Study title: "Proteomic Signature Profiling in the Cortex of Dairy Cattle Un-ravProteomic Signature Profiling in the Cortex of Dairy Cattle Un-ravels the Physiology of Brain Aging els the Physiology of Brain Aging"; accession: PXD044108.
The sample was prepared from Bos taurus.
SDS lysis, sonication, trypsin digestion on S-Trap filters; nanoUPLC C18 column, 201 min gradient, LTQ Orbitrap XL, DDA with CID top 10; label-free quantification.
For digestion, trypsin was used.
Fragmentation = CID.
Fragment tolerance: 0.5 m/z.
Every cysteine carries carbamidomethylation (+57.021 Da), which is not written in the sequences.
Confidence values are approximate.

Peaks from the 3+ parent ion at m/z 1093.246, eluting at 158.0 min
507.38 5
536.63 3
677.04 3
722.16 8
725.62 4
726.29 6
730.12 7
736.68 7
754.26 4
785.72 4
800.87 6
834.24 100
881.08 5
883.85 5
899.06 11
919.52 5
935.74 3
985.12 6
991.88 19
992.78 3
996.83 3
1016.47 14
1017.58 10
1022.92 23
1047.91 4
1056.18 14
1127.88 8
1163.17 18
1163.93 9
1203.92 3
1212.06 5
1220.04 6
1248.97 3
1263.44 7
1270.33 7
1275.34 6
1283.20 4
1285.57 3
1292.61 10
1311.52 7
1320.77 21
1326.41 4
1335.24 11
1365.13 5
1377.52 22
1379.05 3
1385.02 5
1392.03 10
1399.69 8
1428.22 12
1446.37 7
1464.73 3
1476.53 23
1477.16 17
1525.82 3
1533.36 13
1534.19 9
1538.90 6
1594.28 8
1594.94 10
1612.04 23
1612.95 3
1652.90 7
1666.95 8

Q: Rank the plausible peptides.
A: IVNPTLDSLTLEWEPPSHPNGILTEYTLK (near certain, 99%)

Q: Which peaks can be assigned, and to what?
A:
y6 754.26
y14++ 785.72
y15++ 834.24
y17++ 991.88
y27+++ 1022.92
y18++ 1056.18
y20++ 1163.17
y23++ 1320.77
y24++ or b25++ 1377.52
y25++ 1428.22
b13-H2O 1464.73
y26++ 1476.53
y27++ 1533.36
b14 1612.04
b14 iso1 1612.95
y15 1666.95

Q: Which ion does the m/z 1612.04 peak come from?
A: The peak at m/z 1612.04 is the ion b14, which here means the first 14 residues (IVNPTLDSLTLEWE), charge 1+.

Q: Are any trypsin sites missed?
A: No, none.

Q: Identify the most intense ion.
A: Peak m/z 834.24 -> y15++: the last 15 residues (PPSHPNGILTEYTLK), charge 2+.